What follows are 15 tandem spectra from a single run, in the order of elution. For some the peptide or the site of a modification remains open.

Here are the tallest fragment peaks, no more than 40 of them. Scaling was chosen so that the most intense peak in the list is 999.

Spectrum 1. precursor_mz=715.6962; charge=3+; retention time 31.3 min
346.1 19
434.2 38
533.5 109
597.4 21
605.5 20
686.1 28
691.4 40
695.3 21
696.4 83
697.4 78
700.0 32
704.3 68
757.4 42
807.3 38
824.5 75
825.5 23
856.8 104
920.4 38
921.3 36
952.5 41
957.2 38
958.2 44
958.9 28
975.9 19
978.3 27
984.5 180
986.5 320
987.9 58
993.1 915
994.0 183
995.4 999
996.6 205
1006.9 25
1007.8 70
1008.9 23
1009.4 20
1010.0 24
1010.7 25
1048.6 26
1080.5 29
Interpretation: no peptide assigned

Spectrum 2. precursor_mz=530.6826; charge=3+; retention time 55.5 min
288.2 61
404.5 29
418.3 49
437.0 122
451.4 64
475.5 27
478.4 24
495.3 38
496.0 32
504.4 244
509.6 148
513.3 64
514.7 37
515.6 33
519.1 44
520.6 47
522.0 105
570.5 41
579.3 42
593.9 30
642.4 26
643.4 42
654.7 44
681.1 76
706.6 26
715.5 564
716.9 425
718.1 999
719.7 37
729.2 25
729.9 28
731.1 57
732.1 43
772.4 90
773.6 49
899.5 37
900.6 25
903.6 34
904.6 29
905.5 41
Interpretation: (+304.21)-VALQRPGIK(+304.21) (doubtful)
Fragment ions: 404.5 -> b1, 437.0 -> b5^2, 451.4 -> y1, 475.5 -> b2

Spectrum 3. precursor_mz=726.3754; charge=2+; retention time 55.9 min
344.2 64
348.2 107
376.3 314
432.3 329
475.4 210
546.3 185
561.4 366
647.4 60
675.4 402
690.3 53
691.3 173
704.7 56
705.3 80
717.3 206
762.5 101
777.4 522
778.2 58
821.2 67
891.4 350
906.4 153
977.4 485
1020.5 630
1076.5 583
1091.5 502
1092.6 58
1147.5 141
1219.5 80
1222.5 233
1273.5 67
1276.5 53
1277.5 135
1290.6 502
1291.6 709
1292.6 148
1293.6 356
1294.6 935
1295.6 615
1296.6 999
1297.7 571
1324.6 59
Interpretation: (+304.21)-AVAESEEAWR (confident)
Share of listed intensity explained: 50% | Species: Mus musculus
Fragment ions: 344.2 -> y2-NH3, 348.2 -> a1, 376.3 -> b1, 432.3 -> y3, 475.4 -> b2, 546.3 -> b3, 561.4 -> y4, 647.4 -> a4, 675.4 -> b4, 690.3 -> y5, 717.3 -> precursor-H2O^2, 762.5 -> b5, 777.4 -> y6, 778.2 -> y6+i, 891.4 -> b6, 906.4 -> y7, 977.4 -> y8, 1020.5 -> b7, 1076.5 -> y9, 1091.5 -> b8, 1092.6 -> b8+i, 1277.5 -> b9

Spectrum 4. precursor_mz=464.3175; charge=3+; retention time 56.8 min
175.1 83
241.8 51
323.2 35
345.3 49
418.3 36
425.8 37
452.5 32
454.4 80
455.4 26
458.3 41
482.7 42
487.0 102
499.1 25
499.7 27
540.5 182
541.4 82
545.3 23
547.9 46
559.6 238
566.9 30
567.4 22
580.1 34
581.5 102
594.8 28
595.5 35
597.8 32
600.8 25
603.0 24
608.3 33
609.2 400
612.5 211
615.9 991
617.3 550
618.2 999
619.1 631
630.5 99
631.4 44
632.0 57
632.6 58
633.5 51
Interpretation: (+304.21)-LK(+304.21)GPLVR (fairly confident)
Share of listed intensity explained: 15%
Fragment ions: 175.1 -> y1, 418.3 -> b1, 454.4 -> b3^2, 559.6 -> b5^2, 609.2 -> b6^2

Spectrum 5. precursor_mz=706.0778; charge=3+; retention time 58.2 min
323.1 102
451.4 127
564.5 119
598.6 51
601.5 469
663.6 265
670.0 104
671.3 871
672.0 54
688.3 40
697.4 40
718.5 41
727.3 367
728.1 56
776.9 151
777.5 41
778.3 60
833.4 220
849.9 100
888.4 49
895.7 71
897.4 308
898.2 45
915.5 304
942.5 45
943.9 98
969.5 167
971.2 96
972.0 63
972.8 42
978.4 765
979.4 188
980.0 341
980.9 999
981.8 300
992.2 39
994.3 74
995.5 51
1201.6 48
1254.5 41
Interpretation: unidentified

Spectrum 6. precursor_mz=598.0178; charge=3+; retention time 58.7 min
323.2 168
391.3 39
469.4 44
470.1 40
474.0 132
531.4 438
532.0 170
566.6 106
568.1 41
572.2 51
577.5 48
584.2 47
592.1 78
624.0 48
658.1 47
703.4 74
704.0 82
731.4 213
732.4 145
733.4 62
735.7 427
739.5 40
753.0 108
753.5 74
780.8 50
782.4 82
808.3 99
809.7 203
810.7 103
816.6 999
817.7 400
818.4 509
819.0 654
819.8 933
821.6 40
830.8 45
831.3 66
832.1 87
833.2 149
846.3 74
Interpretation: unidentified

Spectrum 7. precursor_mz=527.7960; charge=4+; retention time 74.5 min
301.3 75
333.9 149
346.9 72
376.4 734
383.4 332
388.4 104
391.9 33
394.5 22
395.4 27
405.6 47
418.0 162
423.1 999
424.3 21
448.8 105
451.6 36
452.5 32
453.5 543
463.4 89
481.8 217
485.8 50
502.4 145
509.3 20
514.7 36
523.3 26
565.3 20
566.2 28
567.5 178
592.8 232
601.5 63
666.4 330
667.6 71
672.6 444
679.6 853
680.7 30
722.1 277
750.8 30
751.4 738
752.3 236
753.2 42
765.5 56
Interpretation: (+304.21)-YVVVC(+57.02)K(+304.21)PMSNFR (confident)
Share of listed intensity explained: 61% | Species: Mus musculus
Fragment ions: 333.9 -> b3^2, 376.4 -> y6^2, 448.8 -> y8^3, 463.4 -> b5^2, 481.8 -> y9^3, 523.3 -> y4, 567.5 -> b2, 592.8 -> y7^2, 666.4 -> b3, 667.6 -> b3+i, 672.6 -> y8^2, 679.6 -> b6^2, 722.1 -> y9^2, 751.4 -> y6, 752.3 -> y6+i, 765.5 -> b4

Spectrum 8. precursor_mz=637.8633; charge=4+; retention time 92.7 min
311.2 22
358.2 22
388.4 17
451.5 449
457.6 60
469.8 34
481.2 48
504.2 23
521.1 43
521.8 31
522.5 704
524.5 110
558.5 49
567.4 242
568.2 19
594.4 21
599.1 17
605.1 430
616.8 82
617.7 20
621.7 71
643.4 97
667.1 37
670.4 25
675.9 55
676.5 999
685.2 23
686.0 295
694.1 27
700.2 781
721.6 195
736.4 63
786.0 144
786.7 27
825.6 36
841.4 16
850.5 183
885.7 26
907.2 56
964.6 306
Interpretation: (+304.21)-DFEELK(+304.21)AEEIDVAK(+304.21) (confident)
Share of listed intensity explained: 46% | Species: Mus musculus
Fragment ions: 451.5 -> y1, 522.5 -> y2, 567.4 -> b2, 621.7 -> y3, 686.0 -> b6^2, 721.6 -> b7^2, 736.4 -> y4, 786.0 -> b8^2, 825.6 -> b4, 850.5 -> b9^2, 907.2 -> b10^2, 964.6 -> b11^2

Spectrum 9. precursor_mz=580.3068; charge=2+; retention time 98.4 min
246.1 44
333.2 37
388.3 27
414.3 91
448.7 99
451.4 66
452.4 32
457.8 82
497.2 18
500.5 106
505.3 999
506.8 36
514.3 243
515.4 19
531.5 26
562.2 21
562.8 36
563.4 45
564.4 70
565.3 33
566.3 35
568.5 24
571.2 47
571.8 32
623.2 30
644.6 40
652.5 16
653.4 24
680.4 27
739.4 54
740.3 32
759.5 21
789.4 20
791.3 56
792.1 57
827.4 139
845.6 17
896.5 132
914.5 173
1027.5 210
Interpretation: not identified

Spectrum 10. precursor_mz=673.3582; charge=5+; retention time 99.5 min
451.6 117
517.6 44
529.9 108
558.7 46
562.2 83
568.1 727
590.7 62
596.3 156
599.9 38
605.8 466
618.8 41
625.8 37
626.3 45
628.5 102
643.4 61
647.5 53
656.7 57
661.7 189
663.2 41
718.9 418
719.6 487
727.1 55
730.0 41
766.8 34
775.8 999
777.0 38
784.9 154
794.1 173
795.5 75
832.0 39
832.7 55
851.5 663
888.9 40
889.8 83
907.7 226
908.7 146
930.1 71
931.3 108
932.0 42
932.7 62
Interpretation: (+304.21)-HLEIFHTEFQNLLDADK(+304.21)NEDLGR (fairly confident)
Share of listed intensity explained: 39% | Species: Mus musculus
Fragment ions: 605.8 -> b12^3, 661.7 -> y9^2, 718.9 -> y10^2, 775.8 -> y11^2, 794.1 -> b10^2, 832.0 -> y12^2, 907.7 -> b12^2

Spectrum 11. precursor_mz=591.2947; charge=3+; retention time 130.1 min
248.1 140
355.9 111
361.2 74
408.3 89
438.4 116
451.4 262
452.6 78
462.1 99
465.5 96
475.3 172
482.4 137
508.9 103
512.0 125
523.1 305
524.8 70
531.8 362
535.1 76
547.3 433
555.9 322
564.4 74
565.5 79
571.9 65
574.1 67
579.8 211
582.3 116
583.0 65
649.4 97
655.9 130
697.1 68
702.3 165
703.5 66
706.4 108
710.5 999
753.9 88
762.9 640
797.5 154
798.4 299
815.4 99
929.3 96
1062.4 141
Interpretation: (+304.21)-ELYPDFDLNLND (confident)
Share of listed intensity explained: 44% | Species: Mus musculus
Fragment ions: 248.1 -> y2, 355.9 -> b3^2, 361.2 -> y3, 475.3 -> y4, 535.1 -> b6^2, 547.3 -> b2, 649.4 -> b8^2, 706.4 -> b9^2, 710.5 -> b3, 753.9 -> b10-H2O^2, 762.9 -> b10^2, 1062.4 -> y9

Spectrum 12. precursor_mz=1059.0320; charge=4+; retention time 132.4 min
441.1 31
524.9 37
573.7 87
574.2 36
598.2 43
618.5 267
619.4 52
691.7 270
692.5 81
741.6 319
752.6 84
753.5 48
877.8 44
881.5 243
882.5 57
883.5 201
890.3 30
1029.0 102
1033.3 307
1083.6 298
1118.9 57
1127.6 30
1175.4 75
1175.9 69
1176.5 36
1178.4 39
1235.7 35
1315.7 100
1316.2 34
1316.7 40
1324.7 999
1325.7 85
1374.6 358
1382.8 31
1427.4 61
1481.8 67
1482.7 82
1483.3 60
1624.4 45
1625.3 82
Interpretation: unidentified

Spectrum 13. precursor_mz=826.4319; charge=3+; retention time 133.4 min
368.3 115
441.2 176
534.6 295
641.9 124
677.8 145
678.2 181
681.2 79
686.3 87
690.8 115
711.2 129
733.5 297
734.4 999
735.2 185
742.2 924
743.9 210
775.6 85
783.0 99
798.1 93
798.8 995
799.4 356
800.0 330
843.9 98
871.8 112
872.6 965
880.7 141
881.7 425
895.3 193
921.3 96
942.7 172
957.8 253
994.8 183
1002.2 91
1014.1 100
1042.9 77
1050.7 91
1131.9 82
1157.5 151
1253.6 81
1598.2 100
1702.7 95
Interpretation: (+304.21)-LYDSPQC(+57.02)WEIFPWK(+304.21) (fairly confident)
Share of listed intensity explained: 59% | Species: Mus musculus
Fragment ions: 441.2 -> b5^2 or y4^2, 678.2 -> b8^2, 733.5 -> b9-H2O^2, 734.4 -> y3, 742.2 -> b9^2, 798.8 -> b10^2, 872.6 -> b11^2, 880.7 -> b5, 881.7 -> y4, 921.3 -> b12^2, 994.8 -> y5, 1014.1 -> b13^2, 1598.2 -> y9

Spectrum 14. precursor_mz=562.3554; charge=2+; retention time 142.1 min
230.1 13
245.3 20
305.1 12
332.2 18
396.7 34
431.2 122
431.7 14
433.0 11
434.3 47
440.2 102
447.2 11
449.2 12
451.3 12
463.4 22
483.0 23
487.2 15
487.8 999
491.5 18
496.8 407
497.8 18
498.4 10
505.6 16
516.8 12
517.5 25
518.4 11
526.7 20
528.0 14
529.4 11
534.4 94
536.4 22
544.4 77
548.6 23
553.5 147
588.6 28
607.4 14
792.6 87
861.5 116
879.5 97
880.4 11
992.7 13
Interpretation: no reliable match

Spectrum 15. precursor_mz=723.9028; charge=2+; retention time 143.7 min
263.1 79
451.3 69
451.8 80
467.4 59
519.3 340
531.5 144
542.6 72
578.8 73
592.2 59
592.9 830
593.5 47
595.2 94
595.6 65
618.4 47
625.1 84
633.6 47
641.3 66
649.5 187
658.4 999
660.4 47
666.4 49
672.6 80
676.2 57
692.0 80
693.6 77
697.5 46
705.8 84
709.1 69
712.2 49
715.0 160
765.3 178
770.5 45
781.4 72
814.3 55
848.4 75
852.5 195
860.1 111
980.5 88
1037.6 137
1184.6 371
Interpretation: no peptide assigned

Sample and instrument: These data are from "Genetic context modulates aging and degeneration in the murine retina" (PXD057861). Species sampled: Mus musculus. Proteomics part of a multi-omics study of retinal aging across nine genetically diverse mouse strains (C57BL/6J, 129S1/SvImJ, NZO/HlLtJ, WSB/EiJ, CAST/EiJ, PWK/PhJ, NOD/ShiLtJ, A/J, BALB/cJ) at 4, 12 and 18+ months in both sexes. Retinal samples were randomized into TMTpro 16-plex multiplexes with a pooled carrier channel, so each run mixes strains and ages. The sample: material: retina; mixed conditions: nine mouse strains at 4, 12 and 18 months, both sexes, plus pooled carrier channel. The proteins underwent trypsin digestion. The fragmentation method was CID, and the measurements were made on Orbitrap Eclipse. Fragments were measured at unit resolution, so match them within 0.5 m/z.